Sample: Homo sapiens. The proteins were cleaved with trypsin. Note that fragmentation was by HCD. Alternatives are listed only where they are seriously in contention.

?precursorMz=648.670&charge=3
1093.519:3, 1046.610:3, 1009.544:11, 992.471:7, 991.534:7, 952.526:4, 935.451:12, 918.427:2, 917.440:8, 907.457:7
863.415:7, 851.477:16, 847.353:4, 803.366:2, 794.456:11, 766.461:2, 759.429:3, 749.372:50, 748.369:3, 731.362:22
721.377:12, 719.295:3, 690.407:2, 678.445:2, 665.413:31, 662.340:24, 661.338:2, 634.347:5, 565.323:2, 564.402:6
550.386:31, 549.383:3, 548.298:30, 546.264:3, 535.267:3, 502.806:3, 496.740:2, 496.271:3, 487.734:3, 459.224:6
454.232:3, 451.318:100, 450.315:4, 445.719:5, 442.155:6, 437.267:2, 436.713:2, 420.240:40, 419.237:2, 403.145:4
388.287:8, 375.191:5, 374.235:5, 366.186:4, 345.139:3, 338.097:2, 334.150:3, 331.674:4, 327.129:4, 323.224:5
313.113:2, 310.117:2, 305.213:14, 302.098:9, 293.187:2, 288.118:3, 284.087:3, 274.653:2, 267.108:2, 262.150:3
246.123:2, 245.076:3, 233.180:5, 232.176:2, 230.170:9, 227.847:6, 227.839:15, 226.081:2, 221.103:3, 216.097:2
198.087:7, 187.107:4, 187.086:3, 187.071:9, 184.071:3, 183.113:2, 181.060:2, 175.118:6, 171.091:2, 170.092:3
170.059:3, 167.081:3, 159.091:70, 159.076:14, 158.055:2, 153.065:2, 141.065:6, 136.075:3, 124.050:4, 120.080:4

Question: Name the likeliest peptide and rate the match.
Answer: [TMTpro]-N[Deamidated]QNSWGTGEDVK[TMTpro] 99%

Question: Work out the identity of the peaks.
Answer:
  451.318 y1+
  550.386 y2+
  665.413 y3+
  794.456 y4+
  851.477 y5+
  952.526 y6+
  1009.544 y7+
  420.240 b1+
  548.298 b2+
  662.340 b3+
  749.372 b4+
  935.451 b5+
  992.471 b6+
  1093.519 b7+
  991.534 y7-H2O+
  496.271 y7-H2O++
  731.362 b4-H2O+
  917.440 b5-H2O+
  918.427 b5-NH3+
  634.347 a3+
  721.377 a4+
  907.457 a5+
  141.065 internal GT-H2O
  159.076 internal GT
  187.071 internal GE
  198.087 internal GTG-H2O
  216.097 internal GTG
  245.076 internal ED
  284.087 internal GED-H2O
  288.118 internal TGE
  302.098 internal GED
  345.139 internal GTGE
  403.145 internal TGED
  159.091 imm. W
  305.213 tag ion

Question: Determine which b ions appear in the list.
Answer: b1, b2, b3, b4, b5, b6 and b7.

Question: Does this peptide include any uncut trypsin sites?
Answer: None present.

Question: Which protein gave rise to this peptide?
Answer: Lamin-B1 (LMNB1, P20700), residues 517 to 528.